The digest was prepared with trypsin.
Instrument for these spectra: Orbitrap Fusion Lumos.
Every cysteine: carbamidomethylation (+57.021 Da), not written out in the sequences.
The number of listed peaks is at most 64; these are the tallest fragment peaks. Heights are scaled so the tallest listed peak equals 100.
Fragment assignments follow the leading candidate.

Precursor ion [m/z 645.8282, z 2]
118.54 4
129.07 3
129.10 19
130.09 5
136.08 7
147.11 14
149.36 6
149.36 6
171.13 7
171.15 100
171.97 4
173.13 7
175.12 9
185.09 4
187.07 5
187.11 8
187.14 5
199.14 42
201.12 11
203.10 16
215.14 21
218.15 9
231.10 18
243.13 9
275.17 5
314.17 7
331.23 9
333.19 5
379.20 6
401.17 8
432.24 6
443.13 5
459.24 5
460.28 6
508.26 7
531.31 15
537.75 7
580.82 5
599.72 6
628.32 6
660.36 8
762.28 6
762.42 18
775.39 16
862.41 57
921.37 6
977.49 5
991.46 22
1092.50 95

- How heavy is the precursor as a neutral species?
  1289.642 Da, i.e. (m/z − 1.00728) × 2.

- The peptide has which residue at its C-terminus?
  That is lysine (K).

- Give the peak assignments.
  129.10  y1-H2O+
130.09  y1-NH3+
147.11  y1+
171.15  a2+
199.14  b2+
201.12  y2-NH3+
203.10  internal-TE-CO
215.14  internal-EL-CO
218.15  y2+
231.10  internal-TE
243.13  internal-EL
314.17  internal-AEL
331.23  y3+
460.28  y4+
531.31  y5+
537.75  y10-H2O++
660.36  y6+
775.39  y7+
862.41  y8+
991.46  y9+
1092.50  y10+

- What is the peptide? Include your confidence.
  {"VVTESDEAELAK": "99%"}